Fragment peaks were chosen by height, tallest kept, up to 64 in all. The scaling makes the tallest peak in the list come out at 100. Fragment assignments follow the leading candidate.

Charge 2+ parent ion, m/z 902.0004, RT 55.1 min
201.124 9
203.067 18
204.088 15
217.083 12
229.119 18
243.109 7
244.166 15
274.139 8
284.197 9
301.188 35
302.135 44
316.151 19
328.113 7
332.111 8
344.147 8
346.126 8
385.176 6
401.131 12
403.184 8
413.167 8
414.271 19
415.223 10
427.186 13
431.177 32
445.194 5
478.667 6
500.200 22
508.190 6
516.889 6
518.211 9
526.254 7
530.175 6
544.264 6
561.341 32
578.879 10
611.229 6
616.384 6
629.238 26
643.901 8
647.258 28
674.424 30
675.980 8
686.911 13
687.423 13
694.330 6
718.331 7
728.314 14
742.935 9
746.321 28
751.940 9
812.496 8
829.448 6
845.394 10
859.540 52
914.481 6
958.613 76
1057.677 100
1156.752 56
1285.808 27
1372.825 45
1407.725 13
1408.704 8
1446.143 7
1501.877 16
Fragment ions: int(VE-CO) (201.124), b2 (203.067), int(ES) (217.083), int(VE) (229.119), y2 (244.166), a3 (274.139), y3 (301.188), b3 (302.135), int(VES) (316.151), int(ESE-H2O) (328.113), int(DVE) (344.147), int(ESE) (346.126), a4 (403.184), b4-H2O (413.167), y4 (414.271), int(SEVV) (415.223), b4 (431.177), int(VESE) (445.194), b5-H2O (500.200), b5 (518.211), y5 (561.341), y10++ (578.879), b6-H2O (629.238), b6 (647.258), y6 (674.424), y12++ (686.911), a7 (718.331), b7-H2O (728.314), b7 (746.321), b8 (845.394), y7 (859.540), y8 (958.613), y9 (1057.677), y10 (1156.752), y11 (1285.808), y12 (1372.825), y13 (1501.877)
Candidates:
- SDVESEVVVK[Carbamidomethyl]IFLGPK (0.90)
Precursor error: +2.0 ppm
Matched intensity: 80%
Bond coverage: 13 of 15
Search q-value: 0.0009
Organism: Galleria mellonella

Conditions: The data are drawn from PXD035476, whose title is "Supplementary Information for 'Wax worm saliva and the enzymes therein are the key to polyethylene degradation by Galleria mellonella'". The sample analysed here came from Galleria mellonella. Sample conditions: material: saliva; time: larva; medium: beeswax. Cleavage enzyme: trypsin. Instrument = Q Exactive HF.